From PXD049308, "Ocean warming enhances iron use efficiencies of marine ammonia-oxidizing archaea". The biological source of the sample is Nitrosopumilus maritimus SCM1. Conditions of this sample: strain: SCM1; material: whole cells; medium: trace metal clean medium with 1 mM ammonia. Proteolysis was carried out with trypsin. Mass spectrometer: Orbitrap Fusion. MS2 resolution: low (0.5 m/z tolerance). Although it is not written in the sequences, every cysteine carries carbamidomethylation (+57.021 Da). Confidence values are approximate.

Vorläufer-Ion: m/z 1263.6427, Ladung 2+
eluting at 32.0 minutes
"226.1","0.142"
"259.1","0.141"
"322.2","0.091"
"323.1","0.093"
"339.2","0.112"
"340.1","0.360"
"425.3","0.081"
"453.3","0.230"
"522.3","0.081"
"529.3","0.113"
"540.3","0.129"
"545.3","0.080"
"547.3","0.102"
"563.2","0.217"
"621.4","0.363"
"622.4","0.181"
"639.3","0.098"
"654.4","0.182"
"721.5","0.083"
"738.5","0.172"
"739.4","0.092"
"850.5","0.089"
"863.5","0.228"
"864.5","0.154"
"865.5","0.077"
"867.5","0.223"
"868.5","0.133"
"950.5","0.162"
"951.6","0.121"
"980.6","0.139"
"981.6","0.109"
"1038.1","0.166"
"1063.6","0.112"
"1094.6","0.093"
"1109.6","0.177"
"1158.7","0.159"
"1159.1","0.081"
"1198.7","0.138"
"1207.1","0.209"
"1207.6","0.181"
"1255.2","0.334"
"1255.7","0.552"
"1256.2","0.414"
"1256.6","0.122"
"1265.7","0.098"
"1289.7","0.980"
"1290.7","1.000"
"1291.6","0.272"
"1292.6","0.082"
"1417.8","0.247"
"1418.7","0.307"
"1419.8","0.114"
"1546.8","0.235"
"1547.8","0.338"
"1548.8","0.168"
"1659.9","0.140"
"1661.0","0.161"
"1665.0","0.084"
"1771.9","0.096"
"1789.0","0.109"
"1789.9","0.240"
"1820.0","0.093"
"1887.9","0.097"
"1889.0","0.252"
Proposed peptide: NPQISVVEIEKPELSPSVMCNR [very high]
Molecular formula: C107H180N30O36S2 | Calculated mass: 2525.2618 Da | Explained intensity: 55% | Protein match: Small ribosomal subunit protein uS3 (rps3, A9A5I9) | Position in protein: 77-98 | Taxon: Nitrosopumilus maritimus | Order not fixed by the main ion series: N1-Q3, P12-E13, P16-R22
Ions assigned: 322.2: b3-H2O, 323.1: b3-NH3, 340.1: b3, 425.3: a4, 453.3: b4, 522.3: b5-H2O, 540.3: b5, 563.2: y4-NH3, 621.4: b6-H2O, 639.3: b6, 721.5: b7-NH3, 738.5: b7, 739.4: b7 iso1, 850.5: b8-NH3, 863.5: y7, 864.5: y7 iso1, 867.5: b8, 868.5: b8 iso1, 950.5: y8, 951.6: y8 iso1, 980.6: b9, 981.6: b9 iso1, 1063.6: y9, 1109.6: b10, 1289.7: y11, 1290.7: y11 iso1, 1417.8: y12, 1546.8: y13, 1659.9: y14, 1661.0: y14 iso1, 1771.9: y15-NH3, 1789.0: y15, 1887.9: y16